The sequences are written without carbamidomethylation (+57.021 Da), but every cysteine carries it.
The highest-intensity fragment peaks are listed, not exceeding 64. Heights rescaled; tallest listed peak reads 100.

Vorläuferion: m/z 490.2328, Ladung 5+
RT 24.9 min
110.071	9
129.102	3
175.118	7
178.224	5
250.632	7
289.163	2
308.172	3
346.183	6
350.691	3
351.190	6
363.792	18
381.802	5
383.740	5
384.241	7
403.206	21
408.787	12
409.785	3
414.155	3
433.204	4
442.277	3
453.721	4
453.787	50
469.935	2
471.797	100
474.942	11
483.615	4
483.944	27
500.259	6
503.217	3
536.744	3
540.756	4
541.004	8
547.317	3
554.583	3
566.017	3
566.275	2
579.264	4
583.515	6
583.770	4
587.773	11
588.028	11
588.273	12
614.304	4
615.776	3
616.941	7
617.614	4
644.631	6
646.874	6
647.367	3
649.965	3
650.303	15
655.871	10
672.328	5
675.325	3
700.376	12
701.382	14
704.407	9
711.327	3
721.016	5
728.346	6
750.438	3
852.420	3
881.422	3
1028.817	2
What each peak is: y_1 +R at 175.118 | y_3 +GG at 289.163 | y_4 +G at 346.183 | y_5 +G at 403.206 | y_6 +P at 500.259 | y_6++ at 250.632 | y_8 +GG at 614.304 | y_9 +N at 728.346 | y_10++ +H at 433.204 | y_13++ +NNH at 615.776 | y_14++ +L at 672.328 | b_18+++ at 649.965 | y_9-NH3 at 711.327 | y_18-H2O++ at 881.422 | immonium H at 110.071
Candidate: VSTHDQELGHLNNHHNGGPGGGGR
Assignment confidence: 90%
PTMs: none | Monoisotopic mass: 2446.1235 Da | Intensity explained: 16% | Backbone bonds with an ion: 10 of 23 | Protein match: EMILIN-1 (Emilin1, Q99K41) | Protein positions: 253-276 | Species: Mus musculus | Measured neutral mass: 2446.128 Da | Residues whose order the peaks leave open: V1-H10, N12-H14

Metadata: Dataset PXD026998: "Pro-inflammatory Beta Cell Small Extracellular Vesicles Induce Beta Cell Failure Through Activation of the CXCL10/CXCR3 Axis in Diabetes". Source species: Mus musculus. Experimental condition: strain: MIN6; material: small extracellular vesicles from beta cells. Peptides were produced with trypsin as the protease. The fragmentation method was HCD, and the measurements were made on Orbitrap Fusion Lumos.